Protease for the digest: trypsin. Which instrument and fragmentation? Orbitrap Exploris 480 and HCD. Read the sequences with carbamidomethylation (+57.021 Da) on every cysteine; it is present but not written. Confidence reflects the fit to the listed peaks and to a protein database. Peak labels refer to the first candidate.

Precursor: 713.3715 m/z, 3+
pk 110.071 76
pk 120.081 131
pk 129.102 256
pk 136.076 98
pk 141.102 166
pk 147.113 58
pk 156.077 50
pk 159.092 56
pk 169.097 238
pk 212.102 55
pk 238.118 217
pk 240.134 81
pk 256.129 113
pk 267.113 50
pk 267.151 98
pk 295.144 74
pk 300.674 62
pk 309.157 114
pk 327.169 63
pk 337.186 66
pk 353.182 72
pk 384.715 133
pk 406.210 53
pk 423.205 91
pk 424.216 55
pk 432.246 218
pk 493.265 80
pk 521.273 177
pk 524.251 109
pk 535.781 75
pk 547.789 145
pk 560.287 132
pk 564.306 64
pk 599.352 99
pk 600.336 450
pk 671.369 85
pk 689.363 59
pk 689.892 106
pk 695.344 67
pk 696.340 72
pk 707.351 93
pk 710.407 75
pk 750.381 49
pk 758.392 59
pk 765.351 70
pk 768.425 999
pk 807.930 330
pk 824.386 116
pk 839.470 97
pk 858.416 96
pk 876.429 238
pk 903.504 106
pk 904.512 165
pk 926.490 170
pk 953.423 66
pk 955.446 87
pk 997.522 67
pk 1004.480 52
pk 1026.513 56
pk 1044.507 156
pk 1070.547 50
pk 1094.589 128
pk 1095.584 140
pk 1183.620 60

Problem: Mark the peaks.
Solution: 120.081 is imm F, 129.102 is y1-H2O, 141.102 is internal-AP-CO, 147.113 is y1, 159.092 is y3-H2O 2+, 169.097 is internal-AP, 238.118 is internal-PSA-H2O, 240.134 is internal-APA, 256.129 is internal-PSA, 267.151 is a2, 295.144 is b2, 300.674 is y6 2+, 309.157 is internal-QTP-H2O, 327.169 is internal-QTP, 337.186 is internal-APAP, 353.182 is internal-PPSA, 384.715 is y8 2+, 423.205 is b3, 432.246 is y4, 521.273 is internal-PPSAPA, 524.251 is b4, 547.789 is y12 2+, 600.336 is y6, 671.369 is y7, 707.351 is prec-H2O 3+, 750.381 is y17-H2O 2+, 768.425 is y8, 807.930 is y18 2+, 839.470 is y9, 858.416 is b8-H2O, 876.429 is b8, 926.490 is y10, 997.522 is y11, 1026.513 is b10-H2O, 1044.507 is b10, 1094.589 is y12, 1095.584 is y12 iso1

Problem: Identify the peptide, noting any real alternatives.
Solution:
#1 FFQTPPSAPAPASAPAPAPTSK - almost certain
Probable second peptide in the scan: KAPKEELASDLEEMATSSAK (3+, m/z 712.36): 493.265 is y5, 695.344 is y7, 824.386 is y8, 953.423 is y9